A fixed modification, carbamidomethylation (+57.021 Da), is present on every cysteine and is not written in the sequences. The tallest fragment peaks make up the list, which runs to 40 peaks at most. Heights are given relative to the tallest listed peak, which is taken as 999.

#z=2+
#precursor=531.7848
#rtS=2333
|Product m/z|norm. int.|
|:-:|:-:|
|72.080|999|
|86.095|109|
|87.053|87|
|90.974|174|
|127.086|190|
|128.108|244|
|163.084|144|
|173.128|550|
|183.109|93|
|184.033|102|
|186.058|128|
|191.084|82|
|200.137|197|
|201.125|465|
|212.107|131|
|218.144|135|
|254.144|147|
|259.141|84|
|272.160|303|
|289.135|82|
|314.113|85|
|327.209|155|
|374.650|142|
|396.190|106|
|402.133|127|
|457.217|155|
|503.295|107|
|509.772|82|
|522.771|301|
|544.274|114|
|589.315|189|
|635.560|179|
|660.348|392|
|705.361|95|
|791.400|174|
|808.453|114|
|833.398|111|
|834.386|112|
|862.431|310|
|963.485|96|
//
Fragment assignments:
- imm(V), 72.080
- a2, 173.128
- b2, 201.125
- y6, 660.348
- y8, 862.431
- b3, 272.160
- p-18^2, 522.771
- y5, 589.315
- y7, 791.400
- imm(L/I), 86.095
- y9, 963.485
- b2-18, 183.109
Peptide: VTAMAEELAK (confidence 90%)
Elemental formula: C45H79N11O16S
Monoisotopic mass: 1061.5427 Da
Mass error: +11.6 ppm
Bond coverage: 5 of 9
Measured neutral mass: 1061.555 Da
Order not fixed by the main ion series: E6-K10

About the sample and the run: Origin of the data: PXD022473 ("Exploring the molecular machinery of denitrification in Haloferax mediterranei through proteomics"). Taxon: Haloferax mediterranei ATCC 33500. The sample: strain: R-4 (ATCC 33500); material: membrane fraction (detergent micelles); genotype: wild type; treatment: anaerobic with 50 mM nitrate (denitrifying); time: 6 days anaerobic incubation; medium: 20% salt water with 0.5% yeast extract; extract: Triton X-100 solubilised membrane proteins; method: reversed-phase peptide LC, positive ESI QTOF, Auto MS/MS. The digesting enzyme was trypsin. The data were collected using CID fragmentation.